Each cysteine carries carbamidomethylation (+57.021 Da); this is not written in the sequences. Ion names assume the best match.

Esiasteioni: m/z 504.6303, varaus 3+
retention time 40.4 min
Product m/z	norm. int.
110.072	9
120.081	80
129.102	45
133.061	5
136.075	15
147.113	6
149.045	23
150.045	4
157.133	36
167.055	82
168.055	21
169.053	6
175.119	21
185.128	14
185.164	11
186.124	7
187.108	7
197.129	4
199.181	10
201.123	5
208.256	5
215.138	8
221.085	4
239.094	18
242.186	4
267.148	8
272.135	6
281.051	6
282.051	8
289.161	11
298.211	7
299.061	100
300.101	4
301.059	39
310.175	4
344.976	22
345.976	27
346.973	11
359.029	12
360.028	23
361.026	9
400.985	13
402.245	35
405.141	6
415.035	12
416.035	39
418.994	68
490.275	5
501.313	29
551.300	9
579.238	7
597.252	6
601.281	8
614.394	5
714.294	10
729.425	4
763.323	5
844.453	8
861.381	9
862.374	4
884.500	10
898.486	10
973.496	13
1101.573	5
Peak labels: 157.133 a2; 402.245 y3; 501.313 y4; 175.119 y1; 185.128 b2; 973.496 y8; 289.161 y2; 898.486 b8; 551.300 y9^2+; 844.453 y7; 298.211 b3; 272.135 y2-17; 1101.573 y9; 614.394 y5; 729.425 y6
Top hit: ALLLKEDDIVINR, probability 0.99
Elemental formula: C67H118N18O21
Calculated mass: 1510.8719 Da
Matched intensity: 20%
Backbone bonds with an ion: 11 of 12
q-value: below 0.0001
Measured neutral mass: 1510.869 Da
Order not shown by the fragments: A1-L2

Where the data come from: Protease used: trypsin. MS instrument: Q Exactive | fragmentation: HCD.